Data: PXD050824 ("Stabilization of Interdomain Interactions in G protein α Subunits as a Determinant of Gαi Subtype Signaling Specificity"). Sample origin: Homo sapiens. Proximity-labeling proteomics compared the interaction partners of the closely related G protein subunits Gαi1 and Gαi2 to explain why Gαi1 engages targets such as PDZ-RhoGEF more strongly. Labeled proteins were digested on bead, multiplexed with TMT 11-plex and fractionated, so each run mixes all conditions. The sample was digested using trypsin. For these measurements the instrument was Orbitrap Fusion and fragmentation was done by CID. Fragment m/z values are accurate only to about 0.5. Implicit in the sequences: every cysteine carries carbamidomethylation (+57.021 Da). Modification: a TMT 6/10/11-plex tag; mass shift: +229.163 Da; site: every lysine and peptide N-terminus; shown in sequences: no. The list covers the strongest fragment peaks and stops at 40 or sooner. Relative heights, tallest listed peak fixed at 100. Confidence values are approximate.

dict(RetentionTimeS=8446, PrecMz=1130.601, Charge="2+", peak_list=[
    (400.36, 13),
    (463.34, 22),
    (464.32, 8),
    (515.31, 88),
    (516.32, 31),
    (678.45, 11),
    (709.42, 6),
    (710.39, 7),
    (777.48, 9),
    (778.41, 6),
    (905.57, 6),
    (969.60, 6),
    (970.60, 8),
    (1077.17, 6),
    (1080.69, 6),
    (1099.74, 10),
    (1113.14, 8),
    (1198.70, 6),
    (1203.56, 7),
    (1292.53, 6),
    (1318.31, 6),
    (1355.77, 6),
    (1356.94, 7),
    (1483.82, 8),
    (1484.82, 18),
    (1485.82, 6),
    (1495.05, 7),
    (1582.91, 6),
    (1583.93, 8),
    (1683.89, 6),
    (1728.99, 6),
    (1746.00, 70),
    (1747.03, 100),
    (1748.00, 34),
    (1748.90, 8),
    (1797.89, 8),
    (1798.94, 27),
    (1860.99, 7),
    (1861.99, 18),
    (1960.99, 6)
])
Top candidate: AVN(+0.98)YVGAGTVEFIMDSK
Estimated confidence: very high
Intensity explained: 51%; Cleavages seen: 8 of 16; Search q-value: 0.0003; Taxon: Homo sapiens; Order taken from the database: A1-V2, G6-A7, G8-E11, F12-I13, M14-D15, S16-K17
Assignments: y2 463.34 | y4 709.42 | y6 969.60 | y10 1355.77 | y12 1483.82 | y13 1582.91 | y14 1746.00 | y15 1860.99 | b2 400.36 | b3 515.31 | b4 678.45 | b5 777.48 | b7 905.57 | b15 1797.89 | y7-18 1080.69 | y14-17 1728.99 | y2 13C 464.32 | b3 13C 516.32 | b5 13C 778.41